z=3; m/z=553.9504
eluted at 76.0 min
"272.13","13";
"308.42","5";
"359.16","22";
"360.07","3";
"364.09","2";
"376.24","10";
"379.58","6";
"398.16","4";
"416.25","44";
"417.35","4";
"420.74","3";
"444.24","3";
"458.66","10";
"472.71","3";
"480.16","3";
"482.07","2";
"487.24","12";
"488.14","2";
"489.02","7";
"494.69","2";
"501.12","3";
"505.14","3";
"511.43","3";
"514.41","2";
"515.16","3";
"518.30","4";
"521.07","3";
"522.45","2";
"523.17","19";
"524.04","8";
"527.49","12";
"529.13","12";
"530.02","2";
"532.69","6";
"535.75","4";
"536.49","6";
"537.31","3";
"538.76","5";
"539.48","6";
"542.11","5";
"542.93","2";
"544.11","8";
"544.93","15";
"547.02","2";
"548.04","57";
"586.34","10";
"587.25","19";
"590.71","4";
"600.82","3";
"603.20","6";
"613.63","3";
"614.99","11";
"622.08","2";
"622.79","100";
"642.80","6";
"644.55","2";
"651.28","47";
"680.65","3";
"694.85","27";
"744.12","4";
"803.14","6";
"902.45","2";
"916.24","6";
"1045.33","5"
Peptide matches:
1. (+229.16)-EDLTDLEQAGSPR: high
Mods: a TMT 6/10/11-plex tag on the N-terminus; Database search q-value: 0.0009
Interpreted peaks:
y2+ 272.13
y3+ or b1+ 359.16
y4-H2O+ 398.16
y4+ 416.25
y4+ isotope 417.35
b6++ 458.66
y5+ 487.24
y5+ isotope 488.14
b7++ 523.17
precursor-H2O+++ 548.04
b3+ 587.25
b9++ 622.79
y12++ or b10++ 651.28
b11++ 694.85

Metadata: The analysed material came from Mus musculus. The protease here was trypsin. Fragmentation type: CID. Expect fragment mass errors of up to 0.5 m/z.